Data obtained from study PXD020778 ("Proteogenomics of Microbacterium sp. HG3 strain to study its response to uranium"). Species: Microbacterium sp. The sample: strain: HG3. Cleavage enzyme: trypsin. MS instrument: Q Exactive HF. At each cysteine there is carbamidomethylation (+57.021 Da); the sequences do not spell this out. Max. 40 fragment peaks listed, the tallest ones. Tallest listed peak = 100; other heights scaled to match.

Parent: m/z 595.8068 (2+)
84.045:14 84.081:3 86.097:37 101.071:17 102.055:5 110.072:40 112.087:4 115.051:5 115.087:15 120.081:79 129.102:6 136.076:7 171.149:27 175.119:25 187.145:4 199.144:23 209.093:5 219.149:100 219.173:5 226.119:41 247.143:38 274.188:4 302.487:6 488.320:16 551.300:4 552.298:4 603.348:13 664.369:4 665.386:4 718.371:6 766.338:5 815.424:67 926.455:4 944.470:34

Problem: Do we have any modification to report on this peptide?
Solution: None to report.

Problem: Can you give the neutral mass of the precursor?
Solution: Neutral mass = 2 × (m/z − 1.00728) = 1189.599 Da.

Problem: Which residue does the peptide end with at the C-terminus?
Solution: It is arginine (R).

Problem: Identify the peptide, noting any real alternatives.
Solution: FVEPDDTLVR (very high)

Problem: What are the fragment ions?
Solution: 219.15 (a2); 120.08 (imm(F)); 815.42 (y7); 247.14 (b2); 86.10 (imm(L/I)); 944.47 (y8); 175.12 (y1); 488.32 (y4); 84.05 (imm(E-H2O)); 603.35 (y5); 718.37 (y6); 102.06 (imm(E)); 274.19 (y2); 926.46 (y8-H2O); 112.09 (imm(R-NH3))

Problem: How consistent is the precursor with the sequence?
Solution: Theoretical m/z = 595.8062, thus error = +1.0 ppm.

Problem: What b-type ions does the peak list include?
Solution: b2.